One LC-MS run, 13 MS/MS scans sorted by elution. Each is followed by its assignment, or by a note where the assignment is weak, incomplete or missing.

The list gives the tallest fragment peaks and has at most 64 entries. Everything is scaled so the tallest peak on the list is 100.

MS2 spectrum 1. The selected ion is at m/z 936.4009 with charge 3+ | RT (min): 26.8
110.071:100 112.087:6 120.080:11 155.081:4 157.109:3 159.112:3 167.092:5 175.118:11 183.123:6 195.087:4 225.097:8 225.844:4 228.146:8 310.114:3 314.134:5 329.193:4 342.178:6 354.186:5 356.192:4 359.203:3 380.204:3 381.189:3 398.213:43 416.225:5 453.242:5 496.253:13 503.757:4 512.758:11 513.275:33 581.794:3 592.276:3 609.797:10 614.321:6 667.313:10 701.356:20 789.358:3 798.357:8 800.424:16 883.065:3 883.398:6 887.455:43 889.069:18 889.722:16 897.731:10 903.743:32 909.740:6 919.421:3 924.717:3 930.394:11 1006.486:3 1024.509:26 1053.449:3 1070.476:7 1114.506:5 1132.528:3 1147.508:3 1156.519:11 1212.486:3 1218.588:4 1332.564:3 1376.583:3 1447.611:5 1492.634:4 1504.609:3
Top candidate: RATS[Phospho]PSSSVSGDFDDGHHSVSTPGPSR
Match probability: 0.98
Calculated mass: 2806.1944 Da
Precursor mass error: -4.8 ppm
Cleavages seen: 15 of 26
Ions assigned:
H immonium: 110.071
R-NH3 immonium: 112.087
F immonium: 120.080
internal-PG: 155.081
y1-H2O: 157.109
internal-GH-CO: 167.092
y1: 175.118
internal-GH: 195.087
internal-HS: 225.097
b2: 228.146
internal-DGH: 310.114
b3: 329.193
y3-NH3: 342.178
y3: 359.203
b4-H3PO4: 398.213
y4: 416.225
y5-NH3: 496.253
y10-H2O(2+): 503.757
y10(2+): 512.758
y5: 513.275
y12(2+): 609.797
y6: 614.321
y13(2+): 667.313
y7: 701.356
y15-H2O(2+): 789.358
y15(2+): 798.357
y8: 800.424
y9: 887.455
prec-H3PO4(3+): 903.743
prec-H2O(3+): 930.394
y10: 1024.509
b12-H3PO4: 1114.506
b23-H3PO4(2+): 1147.508
y23(2+): 1156.519
b12: 1212.486
y12: 1218.588
b14-H3PO4: 1376.583

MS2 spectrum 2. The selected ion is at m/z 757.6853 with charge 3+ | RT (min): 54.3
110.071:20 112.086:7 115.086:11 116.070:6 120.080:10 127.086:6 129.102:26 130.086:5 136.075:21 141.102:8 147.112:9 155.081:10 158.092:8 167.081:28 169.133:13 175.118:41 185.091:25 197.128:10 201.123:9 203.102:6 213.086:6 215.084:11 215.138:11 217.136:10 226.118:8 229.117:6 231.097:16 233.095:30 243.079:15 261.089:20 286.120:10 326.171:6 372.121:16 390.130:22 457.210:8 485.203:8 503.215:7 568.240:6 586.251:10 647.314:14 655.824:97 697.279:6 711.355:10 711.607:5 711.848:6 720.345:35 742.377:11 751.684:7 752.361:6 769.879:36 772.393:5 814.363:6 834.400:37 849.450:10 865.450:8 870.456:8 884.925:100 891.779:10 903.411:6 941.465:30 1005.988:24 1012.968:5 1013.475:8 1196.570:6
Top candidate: EMEITEVEPPGRLD[Dehydrated]SSTQDR
Match probability: 0.10
Competing matches: EMEITEVEPPGRLDSSTQD[Dehydrated]R [0.10]; EMEITEVEPPGRLDSST[Dehydrated]QDR [0.05]; EMEITEVEPPGRLDS[Dehydrated]STQDR [0.05]
The fragments leave the site open.
Ions assigned (first sequence):
R-NH3 immonium: 112.086
internal-PG-CO: 127.086
internal-PG: 155.081
y1-NH3: 158.092
y1: 175.118
internal-IT-H2O: 197.128
internal-EV-CO: 201.123
internal-TE-CO: 203.102
internal-TE-H2O: 213.086
internal-IT: 215.138
internal-EV: 229.117
internal-TE: 231.097
a2: 233.095
b2-H2O: 243.079
b2: 261.089
internal-VEP: 326.171
b3-H2O: 372.121
b3: 390.130
b4-H2O: 485.203
b4: 503.215
b5-H2O: 586.251
y12-NH3(2+): 647.314
y12(2+): 655.824
y13(2+): 720.345
prec-H2O(3+): 751.684
y14(2+): 769.879
b7-H2O: 814.363
y15(2+): 834.400
y16(2+): 884.925
y8: 903.411
y17(2+): 941.465
y18(2+): 1005.988
y11-NH3: 1196.570

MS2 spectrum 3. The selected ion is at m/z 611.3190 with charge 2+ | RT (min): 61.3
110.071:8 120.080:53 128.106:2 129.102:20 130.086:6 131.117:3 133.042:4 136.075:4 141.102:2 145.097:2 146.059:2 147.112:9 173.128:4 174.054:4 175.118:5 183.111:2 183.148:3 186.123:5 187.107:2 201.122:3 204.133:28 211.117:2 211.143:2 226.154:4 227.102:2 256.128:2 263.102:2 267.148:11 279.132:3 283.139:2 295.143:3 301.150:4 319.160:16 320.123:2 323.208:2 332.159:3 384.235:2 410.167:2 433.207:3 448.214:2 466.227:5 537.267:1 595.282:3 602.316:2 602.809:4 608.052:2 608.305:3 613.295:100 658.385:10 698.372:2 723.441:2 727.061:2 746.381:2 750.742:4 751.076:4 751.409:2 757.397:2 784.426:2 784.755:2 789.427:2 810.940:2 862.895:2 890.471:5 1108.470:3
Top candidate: [Carbamyl]-RALPEFFNGK
Match probability: 0.35
Ions assigned:
F immonium: 120.080
y1-H2O: 129.102
y1-NH3: 130.086
y1: 147.112
y2-H2O: 186.123
y2-NH3: 187.107
y2: 204.133
y3-NH3: 301.150
b3: 384.235
y4-NH3: 448.214
y5-NH3: 595.282
prec-H2O(2+): 602.316
prec-NH3(2+): 602.809
b6: 757.397

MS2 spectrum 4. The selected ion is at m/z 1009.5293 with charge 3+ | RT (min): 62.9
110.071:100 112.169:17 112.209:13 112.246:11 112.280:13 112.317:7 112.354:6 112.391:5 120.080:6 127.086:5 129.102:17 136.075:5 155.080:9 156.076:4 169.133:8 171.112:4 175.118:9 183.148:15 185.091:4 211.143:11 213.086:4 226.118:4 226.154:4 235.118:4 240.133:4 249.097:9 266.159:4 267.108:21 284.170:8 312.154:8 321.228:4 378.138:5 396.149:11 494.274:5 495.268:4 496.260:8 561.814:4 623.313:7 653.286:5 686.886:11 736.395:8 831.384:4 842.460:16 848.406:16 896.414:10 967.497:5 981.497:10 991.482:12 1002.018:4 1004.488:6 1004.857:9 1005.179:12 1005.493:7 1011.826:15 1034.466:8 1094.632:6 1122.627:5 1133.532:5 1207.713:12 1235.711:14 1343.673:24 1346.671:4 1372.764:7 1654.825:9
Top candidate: RKPD[Dehydrated]GTTTLGLLHPVDPIVGEPGYC[Carbamidomethyl]PVR
Match probability: 0.10
Competing matches: RKPDGTTT[Dehydrated]LGLLHPVDPIVGEPGYC[Carbamidomethyl]PVR [0.10]; RKPDGTT[Dehydrated]TLGLLHPVDPIVGEPGYC[Carbamidomethyl]PVR [0.10]; RKPDGT[Dehydrated]TTLGLLHPVDPIVGEPGYC[Carbamidomethyl]PVR [0.10]
The fragments leave the site open.
Ions assigned (first sequence):
H immonium: 110.071
Y immonium: 136.075
y1: 175.118
internal-PVD: 312.154
b11(2+): 561.814
b13(2+): 686.886
y7-NH3: 831.384
b16(2+): 842.460
y7: 848.406
y9: 1034.466
a11: 1094.632
b11: 1122.627
y10: 1133.532
a12: 1207.713
b12: 1235.711
y12: 1343.673
b13: 1372.764
y15: 1654.825

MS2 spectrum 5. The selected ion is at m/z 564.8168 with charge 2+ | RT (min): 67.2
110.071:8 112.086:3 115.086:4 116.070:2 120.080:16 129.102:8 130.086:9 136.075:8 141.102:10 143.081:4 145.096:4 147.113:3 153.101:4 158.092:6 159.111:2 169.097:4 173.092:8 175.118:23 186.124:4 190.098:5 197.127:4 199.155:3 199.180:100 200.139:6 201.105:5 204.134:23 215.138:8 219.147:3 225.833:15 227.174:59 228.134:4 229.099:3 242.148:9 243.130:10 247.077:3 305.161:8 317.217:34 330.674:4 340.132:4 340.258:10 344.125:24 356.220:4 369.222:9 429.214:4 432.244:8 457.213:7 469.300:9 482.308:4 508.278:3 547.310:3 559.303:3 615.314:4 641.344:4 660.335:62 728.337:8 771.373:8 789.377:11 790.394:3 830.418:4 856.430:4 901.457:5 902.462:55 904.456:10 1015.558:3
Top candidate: IILEPMDLK[Carbamidomethyl]
Match probability: 0.65
Ions assigned:
y1-H2O: 186.124
a2: 199.180
internal-PM-CO: 201.105
y1: 204.134
b2: 227.174
internal-PM: 229.099
y2: 317.217
y5(2+): 330.674
b3: 340.258
internal-PMD: 344.125
internal-ILE: 356.220
y3: 432.244
internal-PMDL: 457.213
b4: 469.300
y8(2+): 508.278
y5: 660.335
y6-H2O: 771.373
y6: 789.377
y7: 902.462

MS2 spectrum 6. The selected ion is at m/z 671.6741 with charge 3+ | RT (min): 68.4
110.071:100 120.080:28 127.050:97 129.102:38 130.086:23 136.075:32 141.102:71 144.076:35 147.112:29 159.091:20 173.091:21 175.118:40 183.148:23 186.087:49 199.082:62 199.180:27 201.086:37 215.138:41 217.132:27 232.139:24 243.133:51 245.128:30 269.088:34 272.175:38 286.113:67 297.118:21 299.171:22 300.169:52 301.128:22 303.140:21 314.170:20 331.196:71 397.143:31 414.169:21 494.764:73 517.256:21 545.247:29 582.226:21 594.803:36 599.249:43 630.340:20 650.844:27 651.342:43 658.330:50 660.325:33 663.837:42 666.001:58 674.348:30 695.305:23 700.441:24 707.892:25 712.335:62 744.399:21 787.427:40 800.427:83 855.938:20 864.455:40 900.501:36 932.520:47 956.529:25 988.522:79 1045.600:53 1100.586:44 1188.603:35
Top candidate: [Carbamidomethyl]-NNQGQLIAEPFYHLPSK
Match probability: 0.35
Ions assigned:
H immonium: 110.071
F immonium: 120.080
y1-H2O: 129.102
y1-NH3: 130.086
Y immonium: 136.075
a1: 144.076
y1: 147.112
internal-AE-CO: 173.091
internal-QG: 186.087
internal-AE: 201.086
internal-PF-CO: 217.132
internal-PF: 245.128
b2-NH3: 269.088
b2: 286.113
internal-GQL: 299.171
internal-YH: 301.128
y3-NH3: 314.170
y3: 331.196
b3-NH3: 397.143
b3: 414.169
y8(2+): 494.764
internal-PFYH: 545.247
b5-NH3: 582.226
y10(2+): 594.803
b5: 599.249
y11(2+): 651.342
internal-PFYHL: 658.330
prec-NH3(3+): 666.001
b6-NH3: 695.305
y12(2+): 707.892
b6: 712.335
y6: 744.399
y14(2+): 800.427
y15-NH3(2+): 855.938
y15(2+): 864.455
y8: 988.522
y10: 1188.603

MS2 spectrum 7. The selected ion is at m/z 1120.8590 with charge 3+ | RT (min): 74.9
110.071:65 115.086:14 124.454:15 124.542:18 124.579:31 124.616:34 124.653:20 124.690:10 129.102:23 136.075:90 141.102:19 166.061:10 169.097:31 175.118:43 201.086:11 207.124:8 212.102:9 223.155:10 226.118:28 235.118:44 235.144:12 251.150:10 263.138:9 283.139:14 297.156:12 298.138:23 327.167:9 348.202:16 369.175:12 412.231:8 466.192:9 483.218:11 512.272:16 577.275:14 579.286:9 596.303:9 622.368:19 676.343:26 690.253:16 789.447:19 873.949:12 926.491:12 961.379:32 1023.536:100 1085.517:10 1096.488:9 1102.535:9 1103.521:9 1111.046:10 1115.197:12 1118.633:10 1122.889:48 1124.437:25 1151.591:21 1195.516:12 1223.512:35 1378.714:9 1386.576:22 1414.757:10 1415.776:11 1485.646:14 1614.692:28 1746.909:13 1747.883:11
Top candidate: NSMYH[Carbamidomethyl]VGDYVYVEPAEANLQPHIVC[Carbamidomethyl]IER
Match probability: 0.45
Competing matches: NSM[Carbamidomethyl]YHVGDYVYVEPAEANLQPHIVC[Carbamidomethyl]IER [0.25]
The fragments leave the site open.
Ions assigned (first sequence):
H immonium: 110.071
Y immonium: 136.075
internal-PA-CO: 141.102
internal-PA: 169.097
y1: 175.118
internal-AE: 201.086
internal-PH-CO: 207.124
internal-HI-CO: 223.155
internal-QP: 226.118
internal-PH: 235.118
internal-YV-CO: 235.144
internal-HI: 251.150
internal-YV: 263.138
internal-EPA: 298.138
internal-PHI: 348.202
internal-PAEA: 369.175
internal-PAEAN: 483.218
y8(2+): 512.272
y4: 577.275
internal-PAEANL: 596.303
y5: 676.343
y15(2+): 873.949
y7: 926.491
b8: 961.379
y8: 1023.536
b19-H2O(2+): 1096.488
prec-NH3(3+): 1115.197
b9: 1124.437
y9: 1151.591
a10: 1195.516
b10: 1223.512
y11: 1378.714
b11: 1386.576
b12: 1485.646
b13: 1614.692
y15: 1746.909

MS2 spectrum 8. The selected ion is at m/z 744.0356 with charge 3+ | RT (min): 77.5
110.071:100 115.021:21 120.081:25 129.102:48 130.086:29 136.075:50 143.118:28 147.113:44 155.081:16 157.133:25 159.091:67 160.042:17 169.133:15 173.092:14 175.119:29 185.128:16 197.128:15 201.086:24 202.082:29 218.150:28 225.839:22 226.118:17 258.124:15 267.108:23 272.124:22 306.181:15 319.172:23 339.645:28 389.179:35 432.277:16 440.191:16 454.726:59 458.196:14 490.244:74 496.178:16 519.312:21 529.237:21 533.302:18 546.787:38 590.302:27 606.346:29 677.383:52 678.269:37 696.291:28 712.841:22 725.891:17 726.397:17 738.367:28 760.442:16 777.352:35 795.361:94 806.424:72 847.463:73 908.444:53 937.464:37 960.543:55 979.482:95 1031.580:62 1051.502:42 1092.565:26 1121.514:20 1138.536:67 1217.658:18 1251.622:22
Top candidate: HENN[Deamidated]LSVLAISNMEASSTLAK
Match probability: 0.50
Competing matches: HEN[Deamidated]NLSVLAISNMEASSTLAK [0.45]
The fragments leave the site open.
Ions assigned (first sequence):
H immonium: 110.071
y1-H2O: 129.102
y1-NH3: 130.086
y1: 147.113
internal-LA-CO: 157.133
internal-EA-CO: 173.092
internal-LA: 185.128
internal-EA: 201.086
internal-SN: 202.082
y2: 218.150
b2: 267.108
b6-H2O(2+): 339.645
b7-H2O(2+): 389.179
y4: 432.277
b8(2+): 454.726
b9(2+): 490.244
b4: 496.178
y5: 519.312
b10(2+): 546.787
b11(2+): 590.302
y6: 606.346
y7: 677.383
b6: 696.291
b13(2+): 712.841
prec-NH3(3+): 738.367
b7: 795.361
y8: 806.424
b8: 908.444
y9: 937.464
b9: 979.482
y10: 1051.502
b10: 1092.565
y11-NH3: 1121.514
y11: 1138.536
y12: 1251.622

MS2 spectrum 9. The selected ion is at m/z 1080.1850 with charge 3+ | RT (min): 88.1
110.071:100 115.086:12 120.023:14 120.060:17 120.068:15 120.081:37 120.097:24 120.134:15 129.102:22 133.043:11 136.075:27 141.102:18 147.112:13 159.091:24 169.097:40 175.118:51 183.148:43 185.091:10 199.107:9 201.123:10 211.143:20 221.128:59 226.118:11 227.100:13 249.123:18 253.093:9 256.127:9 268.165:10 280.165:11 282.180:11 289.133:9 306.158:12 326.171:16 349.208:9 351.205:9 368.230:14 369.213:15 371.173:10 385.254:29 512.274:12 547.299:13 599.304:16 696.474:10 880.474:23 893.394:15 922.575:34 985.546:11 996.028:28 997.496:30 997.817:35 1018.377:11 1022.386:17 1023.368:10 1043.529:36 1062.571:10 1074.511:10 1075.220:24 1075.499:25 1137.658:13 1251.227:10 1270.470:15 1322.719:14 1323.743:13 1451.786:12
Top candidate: TFPLC[Carbamidomethyl]FDDHDPAVIHENASQPEVLVPIR + a sodium ion in place of a proton (+21.982 Da) (site open)
Match probability: 0.40
Ions assigned:
H immonium: 110.071
F immonium: 120.081
C(cam) immonium: 133.043
y1: 175.118
a2: 221.128
b2: 249.123
internal-PAV: 268.165
internal-PEV: 326.171
y3-NH3: 368.230
internal-PLC[Carbamidomethyl]: 371.173
y3: 385.254
y6: 696.474
y8: 922.575
prec-NH3(3+): 1074.511
y10: 1137.658
b10: 1270.470
y13: 1451.786

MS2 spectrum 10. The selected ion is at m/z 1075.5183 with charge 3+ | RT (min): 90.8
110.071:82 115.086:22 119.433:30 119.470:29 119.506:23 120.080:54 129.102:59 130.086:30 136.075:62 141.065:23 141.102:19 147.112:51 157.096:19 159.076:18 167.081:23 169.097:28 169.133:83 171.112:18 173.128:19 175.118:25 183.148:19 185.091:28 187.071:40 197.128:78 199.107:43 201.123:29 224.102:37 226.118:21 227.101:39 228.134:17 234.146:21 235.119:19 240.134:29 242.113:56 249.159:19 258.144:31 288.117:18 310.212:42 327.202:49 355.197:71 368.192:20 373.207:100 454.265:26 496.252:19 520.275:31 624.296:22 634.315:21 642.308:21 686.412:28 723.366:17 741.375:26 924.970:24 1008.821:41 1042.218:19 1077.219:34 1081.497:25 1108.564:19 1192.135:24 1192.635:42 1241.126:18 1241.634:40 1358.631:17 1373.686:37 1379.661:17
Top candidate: no confident match

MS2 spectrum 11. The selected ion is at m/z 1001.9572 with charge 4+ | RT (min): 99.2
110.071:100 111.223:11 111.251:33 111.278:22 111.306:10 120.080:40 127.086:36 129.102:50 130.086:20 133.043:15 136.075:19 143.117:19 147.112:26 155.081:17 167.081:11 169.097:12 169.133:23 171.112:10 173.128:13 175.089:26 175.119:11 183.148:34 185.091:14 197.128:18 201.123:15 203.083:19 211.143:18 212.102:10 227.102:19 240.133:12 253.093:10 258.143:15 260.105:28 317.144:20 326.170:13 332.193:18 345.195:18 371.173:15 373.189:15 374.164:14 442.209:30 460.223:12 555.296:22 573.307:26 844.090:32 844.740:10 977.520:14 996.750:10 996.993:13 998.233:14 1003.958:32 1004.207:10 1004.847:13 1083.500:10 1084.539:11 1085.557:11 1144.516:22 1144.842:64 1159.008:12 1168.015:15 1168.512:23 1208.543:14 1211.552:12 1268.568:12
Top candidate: AMGISIPSPVMEN[Ammonia-loss]NFVDLTEDTEEPKKTDVAEC[Carbamidomethyl]GPGGS
Match probability: 0.20
Competing matches: AMGISIPSPVMENN[Ammonia-loss]FVDLTEDTEEPKKTDVAEC[Carbamidomethyl]GPGGS [0.20]
The fragments leave the site open.
Ions assigned (first sequence):
F immonium: 120.080
C(cam) immonium: 133.043
a2: 175.089
b2: 203.083
internal-GPG: 212.102
internal-GIS-H2O: 240.133
internal-GIS: 258.143
b3: 260.105
y4: 317.144
a4: 345.195
b4: 373.189
y5: 374.164
b5-H2O: 442.209
b5: 460.223
b6-H2O: 555.296
b6: 573.307
b11: 1084.539
y32(3+): 1144.842
y22-H2O(2+): 1159.008
y22(2+): 1168.015
y22(2+) M+1: 1168.512
y23-H2O(2+): 1208.543
y34(3+): 1211.552

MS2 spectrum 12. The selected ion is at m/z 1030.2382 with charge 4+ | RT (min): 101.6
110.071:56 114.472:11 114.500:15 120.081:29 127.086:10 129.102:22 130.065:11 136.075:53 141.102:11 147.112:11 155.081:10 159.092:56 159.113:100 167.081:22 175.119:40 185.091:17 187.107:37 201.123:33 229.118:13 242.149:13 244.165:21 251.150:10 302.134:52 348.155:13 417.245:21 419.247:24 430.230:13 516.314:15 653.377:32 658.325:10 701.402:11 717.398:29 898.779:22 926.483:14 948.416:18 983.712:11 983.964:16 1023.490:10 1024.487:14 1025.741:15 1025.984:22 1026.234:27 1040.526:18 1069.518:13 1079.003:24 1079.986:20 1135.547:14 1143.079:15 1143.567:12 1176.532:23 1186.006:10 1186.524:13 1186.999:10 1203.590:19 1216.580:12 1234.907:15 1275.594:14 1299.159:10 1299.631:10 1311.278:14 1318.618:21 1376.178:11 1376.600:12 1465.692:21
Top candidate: SVDLGEDN[Ammonia-loss]VTEQTNHIIIPSYASWFDYNC[Carbamidomethyl]IHVIER
Match probability: 0.15
Competing matches: SVDLGEDNVTEQTN[Ammonia-loss]HIIIPSYASWFDYNC[Carbamidomethyl]IHVIER [0.15]; SVDLGEDNVTEQ[Ammonia-loss]TNHIIIPSYASWFDYNC[Carbamidomethyl]IHVIER [0.05]
The fragments leave the site open.
Ions assigned (first sequence):
H immonium: 110.071
F immonium: 120.081
Y immonium: 136.075
W immonium: 159.092
a2: 159.113
internal-PS-H2O: 167.081
y1: 175.119
internal-PS: 185.091
b2: 187.107
internal-VT: 201.123
internal-DL: 229.118
internal-HI: 251.150
b3: 302.134
internal-PSY: 348.155
y3: 417.245
y4: 516.314
y5: 653.377
y7: 926.483
y33(4+): 983.712
y33(4+) M+1: 983.964
y8-NH3: 1023.490
prec-H2O(4+): 1025.741
prec-NH3(4+): 1025.984
prec-NH3(4+) M+1: 1026.234
y8: 1040.526
y26(3+): 1069.518
y17(2+): 1079.003
y18(2+): 1135.547
y9: 1203.590
y33(3+): 1311.278
y10: 1318.618
y11: 1465.692

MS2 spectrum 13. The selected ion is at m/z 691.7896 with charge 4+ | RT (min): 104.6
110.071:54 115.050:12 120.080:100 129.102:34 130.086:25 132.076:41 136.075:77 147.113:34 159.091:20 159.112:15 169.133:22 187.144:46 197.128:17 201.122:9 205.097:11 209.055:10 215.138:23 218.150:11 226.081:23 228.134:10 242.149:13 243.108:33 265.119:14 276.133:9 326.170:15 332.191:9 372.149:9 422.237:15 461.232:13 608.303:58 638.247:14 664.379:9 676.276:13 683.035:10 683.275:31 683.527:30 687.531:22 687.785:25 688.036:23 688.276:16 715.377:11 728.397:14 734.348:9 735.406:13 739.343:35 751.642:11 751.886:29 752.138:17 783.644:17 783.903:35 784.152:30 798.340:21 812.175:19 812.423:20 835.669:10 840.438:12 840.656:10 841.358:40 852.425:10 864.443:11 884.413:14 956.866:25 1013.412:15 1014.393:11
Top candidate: NQEYETLDHLEC[Carbamidomethyl]DLNLMFENAK with a calcium ion in place of two protons (+37.947 Da); the site is not settled
Match probability: 0.40
Ions assigned:
H immonium: 110.071
F immonium: 120.080
y1-H2O: 129.102
y1-NH3: 130.086
Y immonium: 136.075
y1: 147.113
internal-TL-CO: 187.144
internal-TL-H2O: 197.128
y2-NH3: 201.122
internal-TL: 215.138
y2: 218.150
b2-NH3: 226.081
internal-LN: 228.134
b2: 243.108
y3: 332.191
b3: 372.149
y4: 461.232
y5: 608.303
prec-NH3(4+): 687.531
prec-NH3(4+) M+1: 687.785
prec-NH3(4+) M+2: 688.036
y6: 739.343
y19(3+): 798.340
y20(3+): 841.358
y7: 852.425
b15(2+): 956.866
b16(2+): 1013.412

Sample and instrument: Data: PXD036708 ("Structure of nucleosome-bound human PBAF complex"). The sample derives from Homo sapiens. Sample details: strain: Expi293F; material: purified recombinant PBAF complex bound to acetylated nucleosome; treatment: DSS cross-linking with ADP-BeF3. The peptides come from proteins digested with trypsin. Fragmentation by HCD; spectra measured on Q Exactive.